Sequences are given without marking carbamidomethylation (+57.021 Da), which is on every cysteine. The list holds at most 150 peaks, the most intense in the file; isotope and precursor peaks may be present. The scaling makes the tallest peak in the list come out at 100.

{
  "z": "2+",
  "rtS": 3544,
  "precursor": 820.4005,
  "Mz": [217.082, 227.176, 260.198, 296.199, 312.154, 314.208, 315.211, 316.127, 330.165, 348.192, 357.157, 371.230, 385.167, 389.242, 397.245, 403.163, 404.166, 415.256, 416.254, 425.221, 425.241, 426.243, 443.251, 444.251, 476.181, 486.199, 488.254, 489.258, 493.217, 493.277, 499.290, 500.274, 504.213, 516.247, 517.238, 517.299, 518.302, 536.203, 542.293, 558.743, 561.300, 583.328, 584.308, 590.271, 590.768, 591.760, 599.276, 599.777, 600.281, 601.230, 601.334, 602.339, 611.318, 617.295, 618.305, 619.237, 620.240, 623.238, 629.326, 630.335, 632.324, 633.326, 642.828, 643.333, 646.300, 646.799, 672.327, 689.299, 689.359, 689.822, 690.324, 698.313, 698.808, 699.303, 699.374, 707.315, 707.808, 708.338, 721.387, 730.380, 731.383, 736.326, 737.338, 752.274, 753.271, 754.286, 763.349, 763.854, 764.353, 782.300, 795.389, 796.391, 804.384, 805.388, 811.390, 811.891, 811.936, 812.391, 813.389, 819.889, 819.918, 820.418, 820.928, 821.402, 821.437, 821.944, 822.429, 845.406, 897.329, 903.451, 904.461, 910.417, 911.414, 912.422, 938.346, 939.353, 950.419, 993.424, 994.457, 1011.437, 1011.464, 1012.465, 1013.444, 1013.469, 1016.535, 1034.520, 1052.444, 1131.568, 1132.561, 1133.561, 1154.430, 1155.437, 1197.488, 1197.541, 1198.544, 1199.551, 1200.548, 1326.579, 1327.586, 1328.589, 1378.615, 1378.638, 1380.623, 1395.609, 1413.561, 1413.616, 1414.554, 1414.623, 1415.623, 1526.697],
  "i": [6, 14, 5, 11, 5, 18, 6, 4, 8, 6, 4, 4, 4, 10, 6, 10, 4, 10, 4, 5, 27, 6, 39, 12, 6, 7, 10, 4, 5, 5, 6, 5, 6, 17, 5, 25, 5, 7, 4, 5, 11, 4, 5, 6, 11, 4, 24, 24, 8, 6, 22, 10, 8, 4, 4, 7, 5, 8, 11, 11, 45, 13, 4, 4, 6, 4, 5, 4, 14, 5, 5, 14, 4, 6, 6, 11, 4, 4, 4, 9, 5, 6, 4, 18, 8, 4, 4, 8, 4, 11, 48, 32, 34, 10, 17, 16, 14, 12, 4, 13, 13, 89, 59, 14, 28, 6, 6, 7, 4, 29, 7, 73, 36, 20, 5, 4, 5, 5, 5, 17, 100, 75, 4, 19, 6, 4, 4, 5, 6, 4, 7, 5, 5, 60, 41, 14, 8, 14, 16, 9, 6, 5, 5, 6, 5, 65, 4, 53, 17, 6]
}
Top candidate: IISEWTDYDQEIK
Reliability: 99%
Next best: nothing close
Theoretical neutral mass: 1638.7777 Da; Precursor error: +5.3 ppm; Explained intensity: 64%
Assignments: 217.08 = internal SE | 227.18 = b2 | 260.20 = y2 | 296.20 = b3-H2O | 312.15 = internal ISE-H2O | 314.21 = b3 | 315.21 = b3 iso1 | 316.13 = internal EW | 330.17 = internal ISE | 371.23 = y3-H2O | 389.24 = y3 | 403.16 = internal SEW | 404.17 = internal SEW iso1 | 415.26 = a4 | 425.24 = b4-H2O | 426.24 = b4-H2O iso1 | 443.25 = b4 | 444.25 = b4 iso1 | 499.29 = y4-H2O | 500.27 = y4-NH3 | 504.21 = internal SEWT | 516.25 = internal ISEW | 517.30 = y4 | 518.30 = y4 iso1 | 536.20 = internal YDQE | 590.27 = y9-H2O++ | 590.77 = y9-NH3++ | 599.28 = y9++ | 599.78 = y9++ iso1 | 600.28 = y9++ iso2 | 601.33 = a5 | 602.34 = a5 iso1 | 611.32 = b5-H2O | 629.33 = b5 | 632.32 = y5 | 633.33 = y5 iso1 | 698.31 = y11-H2O++ | 698.81 = y11-H2O++ iso1 | 707.32 = y11++ | 730.38 = b6 | 731.38 = b6 iso1 | 763.85 = y12++ | 764.35 = y12++ iso1 | 795.39 = y6 | 796.39 = y6 iso1 | 811.39 = precursor-H2O++ | 811.89 = precursor-H2O++ iso1 | 812.39 = precursor-H2O++ iso2 | 845.41 = b7 | 910.42 = y7 | 911.41 = y7 iso1 | 912.42 = y7 iso2 | 1011.46 = y8 | 1012.47 = y8 iso1 | 1013.47 = y8 iso2 | 1197.54 = y9 | 1198.54 = y9 iso1 | 1199.55 = y9 iso2 | 1200.55 = y9 iso3 | 1326.58 = y10 | 1327.59 = y10 iso1 | 1328.59 = y10 iso2 | 1395.61 = y11-H2O | 1413.62 = y11 | 1414.62 = y11 iso1 | 1415.62 = y11 iso2 | 1526.70 = y12
Looks chimeric with: LFSCDLVDQSGEIR [z=2] - 348.19 = b3 | 561.30 = y5 | 689.36 = y6 | 804.38 = y7 | 903.45 = y8 | 1016.54 = y9 | 1131.57 = y10 | 1378.64 = y12

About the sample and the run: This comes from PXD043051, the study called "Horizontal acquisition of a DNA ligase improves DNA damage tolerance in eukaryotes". Taxon: Adineta vaga. Sample conditions: material: whole animal soluble protein extract. Digested with trypsin. The spectra were recorded on timsTOF Pro.